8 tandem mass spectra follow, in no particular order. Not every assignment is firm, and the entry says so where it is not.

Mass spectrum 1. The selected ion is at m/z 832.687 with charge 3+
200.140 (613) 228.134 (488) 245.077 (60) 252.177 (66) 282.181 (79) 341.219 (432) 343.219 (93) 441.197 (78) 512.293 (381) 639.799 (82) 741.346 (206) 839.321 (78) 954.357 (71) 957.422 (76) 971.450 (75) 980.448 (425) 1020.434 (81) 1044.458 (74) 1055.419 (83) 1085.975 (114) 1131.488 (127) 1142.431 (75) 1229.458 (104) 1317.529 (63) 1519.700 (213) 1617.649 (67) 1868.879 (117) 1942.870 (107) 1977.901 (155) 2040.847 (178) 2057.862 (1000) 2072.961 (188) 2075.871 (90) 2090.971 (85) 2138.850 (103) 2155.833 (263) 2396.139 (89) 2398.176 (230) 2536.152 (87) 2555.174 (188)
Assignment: NLLPR[Label:13C(6)]T[Phospho]PTC[Carbamidomethyl]QSSTDC[Carbamidomethyl]S[Phospho]PYAR[Label:13C(6)] 85%; else NLLPR[Label:13C(6)]TPT[Phospho]C[Carbamidomethyl]QSSTDC[Carbamidomethyl]S[Phospho]PYAR[Label:13C(6)] 15%
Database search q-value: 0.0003; Protein match: Kinesin-like protein KIF20A (KIF20A, O95235)
Peaks accounted for (first sequence):
200.140 (613) [a2] 228.134 (488) [b2] 245.077 (60) [?] 252.177 (66) [y2] 282.181 (79) [?] 341.219 (432) [b3] 343.219 (93) [?] 441.197 (78) [int(PR[Label:13C(6)]T[Phospho])] 512.293 (381) [y4] 639.799 (82) [?] 741.346 (206) [y6-H3PO4] 839.321 (78) [y6] 954.357 (71) [y7] 957.422 (76) [y8-H3PO4] 971.450 (75) [?] 980.448 (425) [?] 1020.434 (81) [?] 1044.458 (74) [y9-H3PO4] 1055.419 (83) [?] 1085.975 (114) [y18-H3PO4^2+] 1131.488 (127) [y10-H3PO4] 1142.431 (75) [y9] 1229.458 (104) [y10] 1317.529 (63) [?] 1519.700 (213) [?] 1617.649 (67) [?] 1868.879 (117) [?] 1942.870 (107) [?] 1977.901 (155) [?] 2040.847 (178) [?] 2057.862 (1000) [y17-H3PO4] 2072.961 (188) [?] 2075.871 (90) [?] 2090.971 (85) [?] 2138.850 (103) [?] 2155.833 (263) [y17] 2396.139 (89) [?] 2398.176 (230) [?] 2536.152 (87) [?] 2555.174 (188) [?]

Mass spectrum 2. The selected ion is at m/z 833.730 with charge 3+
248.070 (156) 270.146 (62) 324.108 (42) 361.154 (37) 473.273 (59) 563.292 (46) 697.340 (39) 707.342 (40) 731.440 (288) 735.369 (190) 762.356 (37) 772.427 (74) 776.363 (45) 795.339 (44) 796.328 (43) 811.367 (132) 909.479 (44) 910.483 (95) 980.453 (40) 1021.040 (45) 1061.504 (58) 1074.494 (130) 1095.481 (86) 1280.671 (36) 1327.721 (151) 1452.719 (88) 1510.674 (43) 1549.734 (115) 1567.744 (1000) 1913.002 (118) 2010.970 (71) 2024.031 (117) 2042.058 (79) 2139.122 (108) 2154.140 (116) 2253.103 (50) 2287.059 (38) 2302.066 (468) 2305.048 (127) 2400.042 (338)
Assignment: SC[Carbamidomethyl]LQC[Carbamidomethyl]R[Label:13C(6)]PPS[Phospho]PPESSVPQQQVK[Label:2H(4)] 85%; else something else 15%
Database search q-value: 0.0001; Protein match: Cyclin-F (CCNF, P41002)
Peaks accounted for:
248.070 (156) [b2] 270.146 (62) [?] 324.108 (42) [?] 361.154 (37) [b3] 473.273 (59) [?] 563.292 (46) [?] 697.340 (39) [?] 707.342 (40) [?] 731.440 (288) [y6] 735.369 (190) [?] 762.356 (37) [?] 772.427 (74) [?] 776.363 (45) [?] 795.339 (44) [?] 796.328 (43) [?] 811.367 (132) [b6] 909.479 (44) [?] 910.483 (95) [?] 980.453 (40) [?] 1021.040 (45) [y18-H3PO4^2+] 1061.504 (58) [y18-NH3^2+] 1074.494 (130) [b9-H3PO4] 1095.481 (86) [?] 1280.671 (36) [?] 1327.721 (151) [y12] 1452.719 (88) [?] 1510.674 (43) [?] 1549.734 (115) [?] 1567.744 (1000) [?] 1913.002 (118) [y17-H3PO4] 2010.970 (71) [y17] 2024.031 (117) [?] 2042.058 (79) [?] 2139.122 (108) [?] 2154.140 (116) [y19-H3PO4] 2253.103 (50) [?] 2287.059 (38) [?] 2302.066 (468) [?] 2305.048 (127) [?] 2400.042 (338) [?]

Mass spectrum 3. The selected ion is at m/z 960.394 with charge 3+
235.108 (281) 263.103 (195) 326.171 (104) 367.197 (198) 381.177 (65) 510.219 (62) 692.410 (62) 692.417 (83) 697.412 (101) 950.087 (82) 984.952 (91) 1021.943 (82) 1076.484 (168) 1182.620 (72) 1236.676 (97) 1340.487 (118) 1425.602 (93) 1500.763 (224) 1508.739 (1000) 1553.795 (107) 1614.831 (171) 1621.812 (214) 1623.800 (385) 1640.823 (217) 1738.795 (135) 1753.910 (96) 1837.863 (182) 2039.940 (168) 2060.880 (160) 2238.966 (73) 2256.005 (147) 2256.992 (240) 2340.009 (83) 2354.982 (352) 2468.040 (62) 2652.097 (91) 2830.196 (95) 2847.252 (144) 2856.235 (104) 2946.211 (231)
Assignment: DFFDPVESDEDIT[Phospho]NVHDDELDSNK[Label:2H(4)] 30%; else DFFDPVES[Phospho]DEDITNVHDDELDSNK[Label:2H(4)] 25%; else something else 45%
Peaks accounted for (first sequence):
235.108 (281) [a2] 263.103 (195) [b2] 326.171 (104) [int(PVE)] 367.197 (198) [?] 381.177 (65) [?] 510.219 (62) [?] 692.410 (62) [?] 692.417 (83) [?] 697.412 (101) [?] 950.087 (82) [?] 984.952 (91) [?] 1021.943 (82) [?] 1076.484 (168) [y9] 1182.620 (72) [?] 1236.676 (97) [?] 1340.487 (118) [?] 1425.602 (93) [?] 1500.763 (224) [?] 1508.739 (1000) [?] 1553.795 (107) [?] 1614.831 (171) [?] 1621.812 (214) [?] 1623.800 (385) [?] 1640.823 (217) [?] 1738.795 (135) [?] 1753.910 (96) [?] 1837.863 (182) [?] 2039.940 (168) [?] 2060.880 (160) [y18-H3PO4] 2238.966 (73) [?] 2256.005 (147) [?] 2256.992 (240) [y20-H3PO4] 2340.009 (83) [?] 2354.982 (352) [y20] 2468.040 (62) [?] 2652.097 (91) [?] 2830.196 (95) [?] 2847.252 (144) [?] 2856.235 (104) [?] 2946.211 (231) [?]

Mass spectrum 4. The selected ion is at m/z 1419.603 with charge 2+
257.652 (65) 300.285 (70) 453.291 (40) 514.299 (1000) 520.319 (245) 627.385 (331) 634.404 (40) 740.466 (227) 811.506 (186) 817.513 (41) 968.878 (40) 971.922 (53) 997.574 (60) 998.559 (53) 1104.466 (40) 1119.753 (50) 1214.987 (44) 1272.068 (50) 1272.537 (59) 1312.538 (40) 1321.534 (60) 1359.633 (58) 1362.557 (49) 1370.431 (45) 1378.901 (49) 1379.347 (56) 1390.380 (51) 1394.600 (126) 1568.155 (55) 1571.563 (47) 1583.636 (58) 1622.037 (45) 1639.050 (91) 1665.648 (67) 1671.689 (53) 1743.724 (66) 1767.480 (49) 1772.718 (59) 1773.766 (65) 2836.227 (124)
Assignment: no confident match

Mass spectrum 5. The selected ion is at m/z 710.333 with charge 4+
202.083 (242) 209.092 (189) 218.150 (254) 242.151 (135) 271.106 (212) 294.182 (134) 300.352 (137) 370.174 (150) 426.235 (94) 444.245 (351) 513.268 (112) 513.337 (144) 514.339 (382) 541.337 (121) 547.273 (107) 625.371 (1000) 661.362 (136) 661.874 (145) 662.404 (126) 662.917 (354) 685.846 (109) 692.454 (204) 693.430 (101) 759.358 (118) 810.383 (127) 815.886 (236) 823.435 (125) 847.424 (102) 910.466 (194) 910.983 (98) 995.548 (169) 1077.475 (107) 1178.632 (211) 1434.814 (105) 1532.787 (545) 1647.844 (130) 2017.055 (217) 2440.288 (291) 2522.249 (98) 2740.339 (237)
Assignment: SNS[Phospho]VEKPVSSILSRT[Phospho]PSVAKS[Phospho]PEAK 50%; else SNS[Phospho]VEKPVSSILS[Phospho]RTPSVAKS[Phospho]PEAK 20%; else something else 30%
Peaks accounted for (first sequence):
202.083 (242) [b2] 209.092 (189) [?] 218.150 (254) [y2] 242.151 (135) [?] 271.106 (212) [b3-H3PO4] 294.182 (134) [?] 300.352 (137) [?] 370.174 (150) [y6^2+] 426.235 (94) [y4-H2O] 444.245 (351) [y4] 513.268 (112) [y5-H3PO4] 513.337 (144) [?] 514.339 (382) [?] 541.337 (121) [?] 547.273 (107) [y10^2+] 625.371 (1000) [?] 661.362 (136) [?] 661.874 (145) [?] 662.404 (126) [?] 662.917 (354) [?] 685.846 (109) [precursor-H3PO4^4+] 692.454 (204) [?] 693.430 (101) [?] 759.358 (118) [?] 810.383 (127) [y7] 815.886 (236) [y14^2+] 823.435 (125) [b8-H3PO4] 847.424 (102) [?] 910.466 (194) [b9-H3PO4] 910.983 (98) [?] 995.548 (169) [y10-H3PO4] 1077.475 (107) [b10-H2O] 1178.632 (211) [?] 1434.814 (105) [?] 1532.787 (545) [y14-H3PO4] 1647.844 (130) [?] 2017.055 (217) [?] 2440.288 (291) [?] 2522.249 (98) [?] 2740.339 (237) [?]

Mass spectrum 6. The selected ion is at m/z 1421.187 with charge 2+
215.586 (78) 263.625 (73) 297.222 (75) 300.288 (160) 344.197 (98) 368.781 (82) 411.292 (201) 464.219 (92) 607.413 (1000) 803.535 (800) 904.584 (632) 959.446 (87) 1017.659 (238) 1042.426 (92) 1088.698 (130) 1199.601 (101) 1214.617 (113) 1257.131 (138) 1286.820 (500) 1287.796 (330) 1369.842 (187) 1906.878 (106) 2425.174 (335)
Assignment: VIS[Phospho]PSSGYSSQSNT[Phospho]PTALTPVPVFLK[Label:2H(4)] 30%; else VISPSS[Phospho]GYSSQSNT[Phospho]PTALTPVPVFLK[Label:2H(4)] 5%; else VISPSSGYSS[Phospho]QSNT[Phospho]PTALTPVPVFLK[Label:2H(4)] 5%; else VISPSSGYS[Phospho]SQSNT[Phospho]PTALTPVPVFLK[Label:2H(4)] 5%; else something else 55%
Peaks accounted for (first sequence):
215.586 (78) [?] 263.625 (73) [?] 297.222 (75) [?] 300.288 (160) [?] 344.197 (98) [int(PVF)] 368.781 (82) [?] 411.292 (201) [y3] 464.219 (92) [?] 607.413 (1000) [y5] 803.535 (800) [y7] 904.584 (632) [y8] 959.446 (87) [?] 1017.659 (238) [y9] 1042.426 (92) [?] 1088.698 (130) [y10] 1199.601 (101) [?] 1214.617 (113) [?] 1257.131 (138) [?] 1286.820 (500) [y12] 1287.796 (330) [?] 1369.842 (187) [y13-H3PO4] 1906.878 (106) [?] 2425.174 (335) [?]

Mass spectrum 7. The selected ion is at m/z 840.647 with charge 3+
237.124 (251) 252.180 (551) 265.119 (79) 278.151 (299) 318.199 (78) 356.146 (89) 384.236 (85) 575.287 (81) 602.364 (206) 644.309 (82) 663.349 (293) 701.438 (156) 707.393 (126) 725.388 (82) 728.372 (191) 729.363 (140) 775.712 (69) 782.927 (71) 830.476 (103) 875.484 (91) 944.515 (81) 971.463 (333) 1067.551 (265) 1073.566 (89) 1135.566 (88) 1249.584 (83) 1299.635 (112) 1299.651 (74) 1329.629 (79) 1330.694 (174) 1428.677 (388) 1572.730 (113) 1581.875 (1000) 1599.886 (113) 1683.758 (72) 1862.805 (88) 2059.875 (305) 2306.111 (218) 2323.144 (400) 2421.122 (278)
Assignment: TYS[Phospho]EC[Carbamidomethyl]EDGTYS[Phospho]PEISWHHR[Label:13C(6)] 75%; else TYS[Phospho]EC[Carbamidomethyl]EDGT[Phospho]YSPEISWHHR[Label:13C(6)] 5%; else something else 20%
Peaks accounted for (first sequence):
237.124 (251) [a2] 252.180 (551) [?] 265.119 (79) [b2] 278.151 (299) [?] 318.199 (78) [y2] 356.146 (89) [?] 384.236 (85) [?] 575.287 (81) [?] 602.364 (206) [?] 644.309 (82) [?] 663.349 (293) [?] 701.438 (156) [?] 707.393 (126) [?] 725.388 (82) [?] 728.372 (191) [y5] 729.363 (140) [y12-H3PO4^2+] 775.712 (69) [?] 782.927 (71) [?] 830.476 (103) [?] 875.484 (91) [?] 944.515 (81) [?] 971.463 (333) [?] 1067.551 (265) [y8] 1073.566 (89) [?] 1135.566 (88) [?] 1249.584 (83) [?] 1299.635 (112) [y10-H3PO4] 1299.651 (74) [?] 1329.629 (79) [?] 1330.694 (174) [?] 1428.677 (388) [?] 1572.730 (113) [y13-H3PO4] 1581.875 (1000) [?] 1599.886 (113) [?] 1683.758 (72) [?] 1862.805 (88) [?] 2059.875 (305) [?] 2306.111 (218) [?] 2323.144 (400) [?] 2421.122 (278) [?]

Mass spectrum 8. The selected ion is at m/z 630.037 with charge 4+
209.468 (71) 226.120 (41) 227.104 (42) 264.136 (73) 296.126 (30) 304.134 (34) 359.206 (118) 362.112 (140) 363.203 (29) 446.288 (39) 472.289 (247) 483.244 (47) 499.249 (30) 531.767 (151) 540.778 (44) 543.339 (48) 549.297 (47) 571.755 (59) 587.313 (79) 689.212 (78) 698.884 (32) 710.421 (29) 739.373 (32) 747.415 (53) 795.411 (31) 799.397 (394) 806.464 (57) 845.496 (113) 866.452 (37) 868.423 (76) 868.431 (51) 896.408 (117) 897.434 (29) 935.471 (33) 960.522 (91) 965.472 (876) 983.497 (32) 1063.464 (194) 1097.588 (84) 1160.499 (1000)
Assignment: DADSTEHST[Phospho]PSLVHDFR[Label:13C(6)]PSSNK[Label:2H(4)] 30%; else DADSTEHS[Phospho]TPSLVHDFR[Label:13C(6)]PSSNK[Label:2H(4)] 10%; else DADS[Phospho]TEHSTPSLVHDFR[Label:13C(6)]PSSNK[Label:2H(4)] 10%; else DADST[Phospho]EHSTPSLVHDFR[Label:13C(6)]PSSNK[Label:2H(4)] 5%; else something else 45%
Peaks accounted for (first sequence):
209.468 (71) [?] 226.120 (41) [?] 227.104 (42) [?] 264.136 (73) [?] 296.126 (30) [?] 304.134 (34) [?] 359.206 (118) [?] 362.112 (140) [?] 363.203 (29) [?] 446.288 (39) [?] 472.289 (247) [?] 483.244 (47) [?] 499.249 (30) [?] 531.767 (151) [?] 540.778 (44) [y9-NH3^2+] 543.339 (48) [?] 549.297 (47) [y9^2+] 571.755 (59) [?] 587.313 (79) [?] 689.212 (78) [?] 698.884 (32) [y12^2+] 710.421 (29) [?] 739.373 (32) [?] 747.415 (53) [y13^2+] 795.411 (31) [?] 799.397 (394) [?] 806.464 (57) [?] 845.496 (113) [y7] 866.452 (37) [?] 868.423 (76) [?] 868.431 (51) [?] 896.408 (117) [?] 897.434 (29) [?] 935.471 (33) [?] 960.522 (91) [y8] 965.472 (876) [?] 983.497 (32) [?] 1063.464 (194) [?] 1097.588 (84) [y9] 1160.499 (1000) [?]

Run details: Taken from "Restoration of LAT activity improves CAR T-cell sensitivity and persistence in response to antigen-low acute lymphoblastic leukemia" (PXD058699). Origin (species): Homo sapiens. The protein sample was treated with trypsin for digestion. Note that the instrument was Q Exactive HF-X. Processing: isotope clusters collapsed and converted to charge 1; other peaks left as measured.